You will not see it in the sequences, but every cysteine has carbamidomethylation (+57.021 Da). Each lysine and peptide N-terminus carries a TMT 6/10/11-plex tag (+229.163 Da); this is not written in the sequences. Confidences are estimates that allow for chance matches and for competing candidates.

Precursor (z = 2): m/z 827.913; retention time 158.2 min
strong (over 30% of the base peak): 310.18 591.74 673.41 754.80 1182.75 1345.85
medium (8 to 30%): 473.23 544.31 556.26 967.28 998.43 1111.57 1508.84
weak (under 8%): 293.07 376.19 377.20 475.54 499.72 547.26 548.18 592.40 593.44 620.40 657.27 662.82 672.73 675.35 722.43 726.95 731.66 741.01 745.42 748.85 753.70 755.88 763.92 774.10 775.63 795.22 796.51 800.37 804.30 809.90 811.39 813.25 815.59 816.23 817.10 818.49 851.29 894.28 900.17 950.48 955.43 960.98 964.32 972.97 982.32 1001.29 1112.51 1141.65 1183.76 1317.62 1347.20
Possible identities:
  ISYEEFLAYYQ - secure, 99%
Chemical formula: C77[13C]4H112N13[15N]O23 | Explained intensity: 43% | Backbone bonds with an ion: 6 of 10 | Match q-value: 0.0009 | Protein: Calcyphosin protein (PAPYR_9772, A0ABQ8U7I7) | Organism: Paratrimastix pyriformis | Cleavage: one end was not made by the enzyme | Residues the ladder does not order: I1-E4, E5-F6
Peak assignments:
y2-NH3	293.07
y2	310.18
y3	473.23
y4	544.31
y5	657.27
b4	722.43
b6	998.43
b7	1111.57
b7+i	1112.51
b8	1182.75
b8+i	1183.76
b9	1345.85
b10	1508.84

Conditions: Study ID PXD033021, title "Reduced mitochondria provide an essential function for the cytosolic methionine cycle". Source species: Paratrimastix pyriformis. Sample conditions: material: cells; tmt channels: differential centrifugation subcellular fractions (LOPIT). Cleaved with trypsin. Measured on Orbitrap Fusion (CID). MS2 resolution: low (0.5 m/z tolerance).